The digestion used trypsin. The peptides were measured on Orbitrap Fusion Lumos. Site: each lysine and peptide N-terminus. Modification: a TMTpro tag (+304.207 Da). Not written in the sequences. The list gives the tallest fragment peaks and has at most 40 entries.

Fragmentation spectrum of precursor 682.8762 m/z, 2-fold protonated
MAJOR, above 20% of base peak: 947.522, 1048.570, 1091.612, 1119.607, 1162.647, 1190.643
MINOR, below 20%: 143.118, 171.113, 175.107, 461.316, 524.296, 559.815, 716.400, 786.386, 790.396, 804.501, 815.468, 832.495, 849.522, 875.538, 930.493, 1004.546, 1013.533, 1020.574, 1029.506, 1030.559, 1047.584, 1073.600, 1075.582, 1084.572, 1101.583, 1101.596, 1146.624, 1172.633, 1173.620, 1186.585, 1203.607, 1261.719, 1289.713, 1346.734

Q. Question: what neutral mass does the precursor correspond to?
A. The expression (m/z − 1.00728) × 2 evaluates to 1363.738 Da.

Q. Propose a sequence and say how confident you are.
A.
  RGTGGVDTAAVG (prob. 0.99)

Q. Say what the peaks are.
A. 143.118 internal AV-CO | 171.113 internal AV | 175.107 y2 | 461.316 b1 | 716.400 b5-NH3 | 804.501 a6 | 815.468 b6-NH3 | 832.495 b6 | 930.493 b7-NH3 | 947.522 b7 | 1020.574 a8 | 1030.559 b8-H2O | 1048.570 b8 | 1091.612 a9 | 1101.596 b9-H2O | 1119.607 b9 | 1162.647 a10 | 1172.633 b10-H2O | 1173.620 b10-NH3 | 1190.643 b10 | 1261.719 a11 | 1289.713 b11

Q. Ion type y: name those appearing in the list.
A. y2.

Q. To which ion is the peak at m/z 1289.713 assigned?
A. Assignment for m/z 1289.713: b11, i.e. the first 11 residues (RGTGGVDTAAV), charge 1+.

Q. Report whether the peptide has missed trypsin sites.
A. 1, located after R1.

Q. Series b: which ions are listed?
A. b1, b6, b7, b8, b9, b10 and b11.